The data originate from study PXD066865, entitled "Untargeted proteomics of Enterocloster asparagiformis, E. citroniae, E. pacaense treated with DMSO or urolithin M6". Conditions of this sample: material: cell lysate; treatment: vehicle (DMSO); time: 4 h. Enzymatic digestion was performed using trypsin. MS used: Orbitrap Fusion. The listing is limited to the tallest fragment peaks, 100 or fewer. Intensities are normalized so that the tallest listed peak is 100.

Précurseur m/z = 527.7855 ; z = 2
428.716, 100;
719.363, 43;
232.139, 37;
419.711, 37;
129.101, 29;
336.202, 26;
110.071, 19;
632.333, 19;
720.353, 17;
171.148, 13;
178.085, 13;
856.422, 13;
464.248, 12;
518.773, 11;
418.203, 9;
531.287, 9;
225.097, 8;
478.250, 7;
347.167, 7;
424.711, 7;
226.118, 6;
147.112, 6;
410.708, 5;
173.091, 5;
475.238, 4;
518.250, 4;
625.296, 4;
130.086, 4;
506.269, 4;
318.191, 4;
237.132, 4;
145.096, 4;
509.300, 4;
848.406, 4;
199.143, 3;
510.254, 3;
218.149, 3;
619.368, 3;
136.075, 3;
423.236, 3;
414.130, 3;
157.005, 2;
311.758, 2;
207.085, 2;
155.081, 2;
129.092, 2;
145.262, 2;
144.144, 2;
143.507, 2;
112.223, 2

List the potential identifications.
VVHSTIAN[Deamidated]GR
Estimated confidence: 0.99

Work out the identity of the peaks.
428.716 -> y8++; 719.363 -> y7; 232.139 -> y2; 419.711 -> y8-H2O++; 336.202 -> b3; 110.071 -> imm H; 632.333 -> y6; 171.148 -> a2; 856.422 -> y8; 418.203 -> y4; 531.287 -> y5; 225.097 -> int. HS; 478.250 -> y9++; 347.167 -> y3; 506.269 -> b5-H2O; 318.191 -> b3-H2O; 237.132 -> int. VH; 199.143 -> b2; 423.236 -> b4; 207.085 -> int. HS-H2O

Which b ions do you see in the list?
b2, b3 and b4.

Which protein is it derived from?
Molybdopterin-dependent oxidoreductase (GPL26_04330, A0A3E2VME8, Enterocloster citroniae), residues 37 to 46 (shared; other genes: 2).